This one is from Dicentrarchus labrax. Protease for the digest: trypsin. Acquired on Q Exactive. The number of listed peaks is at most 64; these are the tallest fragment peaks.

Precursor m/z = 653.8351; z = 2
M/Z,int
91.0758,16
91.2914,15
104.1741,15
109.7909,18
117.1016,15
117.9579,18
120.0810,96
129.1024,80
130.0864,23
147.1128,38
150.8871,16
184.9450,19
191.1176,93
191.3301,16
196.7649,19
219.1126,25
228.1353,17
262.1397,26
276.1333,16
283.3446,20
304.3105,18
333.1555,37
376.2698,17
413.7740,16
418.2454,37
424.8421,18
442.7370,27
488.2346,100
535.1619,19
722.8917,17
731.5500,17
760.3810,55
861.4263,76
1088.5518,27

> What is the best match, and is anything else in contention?
AFGGITSGKPEDK
Chance of being right: 99%

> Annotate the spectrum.
y1 at 147.1128, y2 at 262.1397, y4 at 488.2346, y7 at 760.3810, y8 at 861.4263, y11 at 1088.5518, b2 at 219.1126, b3 at 276.1333, b4 at 333.1555, y1-H2O at 129.1024, y1-NH3 at 130.0864, a2 at 191.1176, internal-GGI at 228.1353, imm. F at 120.0810

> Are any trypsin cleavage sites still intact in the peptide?
Zero.

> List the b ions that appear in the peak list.
b2, b3 and b4.